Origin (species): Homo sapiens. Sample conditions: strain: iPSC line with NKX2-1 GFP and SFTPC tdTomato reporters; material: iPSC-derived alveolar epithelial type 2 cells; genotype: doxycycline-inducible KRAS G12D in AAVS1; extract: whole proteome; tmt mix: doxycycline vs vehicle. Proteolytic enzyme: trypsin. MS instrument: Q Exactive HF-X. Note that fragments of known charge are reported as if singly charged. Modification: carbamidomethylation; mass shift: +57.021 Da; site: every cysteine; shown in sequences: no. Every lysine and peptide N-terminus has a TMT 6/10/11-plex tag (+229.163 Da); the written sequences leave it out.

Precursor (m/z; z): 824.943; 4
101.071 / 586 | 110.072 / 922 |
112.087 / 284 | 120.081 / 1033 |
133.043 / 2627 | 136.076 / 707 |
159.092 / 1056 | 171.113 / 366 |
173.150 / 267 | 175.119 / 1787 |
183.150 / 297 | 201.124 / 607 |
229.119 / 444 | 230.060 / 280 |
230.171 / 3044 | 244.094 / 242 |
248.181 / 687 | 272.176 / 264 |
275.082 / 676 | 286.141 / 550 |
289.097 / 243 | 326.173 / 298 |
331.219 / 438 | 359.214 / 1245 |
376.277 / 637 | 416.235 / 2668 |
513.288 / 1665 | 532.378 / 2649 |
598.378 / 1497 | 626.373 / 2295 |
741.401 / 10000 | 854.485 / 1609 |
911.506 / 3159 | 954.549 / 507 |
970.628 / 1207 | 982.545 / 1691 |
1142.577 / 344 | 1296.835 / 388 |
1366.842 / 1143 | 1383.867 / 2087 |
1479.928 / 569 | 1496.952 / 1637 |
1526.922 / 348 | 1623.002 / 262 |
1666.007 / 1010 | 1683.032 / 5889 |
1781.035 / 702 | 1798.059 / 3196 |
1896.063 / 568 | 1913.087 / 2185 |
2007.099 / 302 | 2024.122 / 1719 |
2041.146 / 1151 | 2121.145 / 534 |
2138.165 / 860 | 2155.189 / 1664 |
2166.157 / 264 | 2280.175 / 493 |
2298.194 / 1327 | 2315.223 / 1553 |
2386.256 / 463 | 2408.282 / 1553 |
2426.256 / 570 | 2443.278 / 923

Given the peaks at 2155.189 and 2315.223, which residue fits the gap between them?
Observed 160.034, residue mass 160.031, matched to cysteine (C) with carbamidomethylation.

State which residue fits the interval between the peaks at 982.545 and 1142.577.
The difference is 160.032, which corresponds to cysteine (C) with carbamidomethylation, residue mass 160.031.

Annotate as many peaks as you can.
175.12 [y1] | 532.38 [y2] | 970.63 [y6] | 1296.84 [y9] | 1383.87 [y10] | 1496.95 [y11] | 1683.03 [y12] | 1798.06 [y13] | 1913.09 [y14] | 2041.15 [y15] | 2155.19 [y16] | 2315.22 [y17] | 2386.26 [y18] | 2443.28 [y19] | 359.21 [b1] | 416.24 [b2] | 513.29 [b3] | 626.37 [b4] | 741.40 [b5] | 854.49 [b6] | 911.51 [b7] | 982.55 [b8] | 1142.58 [b9] | 1366.84 [y10-NH3] | 1479.93 [y11-NH3] | 1666.01 [y12-NH3] | 1781.04 [y13-NH3] | 1896.06 [y14-NH3] | 2024.12 [y15-NH3] | 2138.17 [y16-NH3] | 2298.19 [y17-NH3] | 2426.26 [y19-NH3] | 598.38 [a4] | 954.55 [a8] | 171.11 [int(LG)] | 201.12 [int(IS)] | 229.12 [int(ID)] | 244.09 [int(QD)] | 275.08 [int(CN)] | 286.14 [int(DLG)] | 289.10 [int(GAC)] | 326.17 [int(PID)] | 101.07 [Imm-Q] | 112.09 [Imm-R-NH3] | 133.04 [Imm-C(cam)] | 159.09 [Imm-W] | 230.17 [whole tag]

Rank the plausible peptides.
EGPIDLGACNQDDWISAVRPVIEKR, 0.99